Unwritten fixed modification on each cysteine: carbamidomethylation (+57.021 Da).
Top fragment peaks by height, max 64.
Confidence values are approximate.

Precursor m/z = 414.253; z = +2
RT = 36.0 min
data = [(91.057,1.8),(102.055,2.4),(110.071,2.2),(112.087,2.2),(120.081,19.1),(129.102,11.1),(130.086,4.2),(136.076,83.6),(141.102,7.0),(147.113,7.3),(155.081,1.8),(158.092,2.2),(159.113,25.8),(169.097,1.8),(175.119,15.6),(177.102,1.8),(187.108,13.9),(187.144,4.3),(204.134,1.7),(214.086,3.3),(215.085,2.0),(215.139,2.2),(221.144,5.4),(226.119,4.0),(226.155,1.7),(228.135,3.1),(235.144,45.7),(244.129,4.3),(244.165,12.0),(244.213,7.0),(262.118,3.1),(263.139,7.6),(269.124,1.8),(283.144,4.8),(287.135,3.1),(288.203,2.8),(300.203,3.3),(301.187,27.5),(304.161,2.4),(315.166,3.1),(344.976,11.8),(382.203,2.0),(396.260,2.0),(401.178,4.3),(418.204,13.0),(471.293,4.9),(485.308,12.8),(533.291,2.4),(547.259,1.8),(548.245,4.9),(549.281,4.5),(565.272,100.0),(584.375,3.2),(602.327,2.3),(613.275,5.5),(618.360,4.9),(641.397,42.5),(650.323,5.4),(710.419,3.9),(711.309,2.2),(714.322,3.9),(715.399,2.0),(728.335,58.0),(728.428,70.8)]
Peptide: VSGVALGPK (confidence 99%)
Modifications: none
Formula: C37H66N10O11
Cleavages seen: 7 of 8
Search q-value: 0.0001
Species: Entamoeba histolytica
Fragment ions:
129.10 → y1-H2O
130.09 → y1-NH3
147.11 → y1
159.11 → a2
169.10 → b2-H2O
187.11 → b2
226.12 → b3-H2O
226.16 → y2-H2O
228.14 → internal GVA
244.13 → b3
244.17 → y2
301.19 → y3
315.17 → internal SGVA
396.26 → y4-H2O
485.31 → y5
584.38 → y6
641.40 → y7
710.42 → y8-H2O
728.43 → y8

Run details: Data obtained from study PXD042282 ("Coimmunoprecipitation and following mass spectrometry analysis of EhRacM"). Taxon: Entamoeba histolytica HM-1:IMSS. The sample: strain: HM-1:IMSS; material: trophozoites; genotype: empty vector (pEhEx-HA mock); treatment: DSP crosslinking; medium: BIS medium; extract: anti-HA co-immunoprecipitation eluate. Proteins were subjected to digestion with trypsin. Acquisition instrument: Orbitrap Fusion Lumos.